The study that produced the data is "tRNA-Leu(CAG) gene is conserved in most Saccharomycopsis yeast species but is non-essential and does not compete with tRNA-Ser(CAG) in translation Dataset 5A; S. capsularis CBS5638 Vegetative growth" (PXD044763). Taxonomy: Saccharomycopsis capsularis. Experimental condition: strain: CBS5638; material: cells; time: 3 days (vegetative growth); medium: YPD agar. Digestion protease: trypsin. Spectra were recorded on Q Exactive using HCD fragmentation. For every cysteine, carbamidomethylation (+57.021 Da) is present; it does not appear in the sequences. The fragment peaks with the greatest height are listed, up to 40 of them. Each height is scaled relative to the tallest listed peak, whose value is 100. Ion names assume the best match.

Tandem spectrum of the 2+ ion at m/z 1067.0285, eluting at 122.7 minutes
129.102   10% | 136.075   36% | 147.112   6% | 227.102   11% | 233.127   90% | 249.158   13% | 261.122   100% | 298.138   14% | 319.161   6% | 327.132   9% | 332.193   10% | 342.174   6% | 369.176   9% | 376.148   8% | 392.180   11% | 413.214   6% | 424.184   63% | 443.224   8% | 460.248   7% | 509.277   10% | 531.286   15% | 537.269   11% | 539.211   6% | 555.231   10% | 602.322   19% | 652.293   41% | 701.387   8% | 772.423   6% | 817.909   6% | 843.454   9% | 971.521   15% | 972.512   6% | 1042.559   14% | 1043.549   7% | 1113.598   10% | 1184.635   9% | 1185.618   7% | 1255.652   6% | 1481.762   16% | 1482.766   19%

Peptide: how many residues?
It contains 22 residues.

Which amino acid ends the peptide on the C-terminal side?
Lysine, symbol K.

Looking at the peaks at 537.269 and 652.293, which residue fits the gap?
They sit 115.024 apart, and that matches aspartate (D) (residue mass 115.027).

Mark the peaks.
y1 147.11, y3 332.19, y4 460.25, y5 531.29, y6 602.32, y7 701.39, y8 772.42, y11 971.52, y12 1042.56, y13 1113.60, y14 1184.64, y17 1481.76, b2 261.12, b3 424.18, b4 537.27, b5 652.29, y1-H2O 129.10, y4-NH3 443.22, a2 233.13, a4 509.28, int PE 227.10, int PEA 298.14, int YY 327.13, int PEAA 369.18, int YLD 392.18, imm Y 136.08, y17 iso1 1482.77

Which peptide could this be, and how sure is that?
PYYLDPEAAAAGAAAVAAQGQK
Reliability: 99%

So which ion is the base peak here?
The peak at m/z 261.122 comes from b2, that is, the first 2 residues (PY), charge 1+.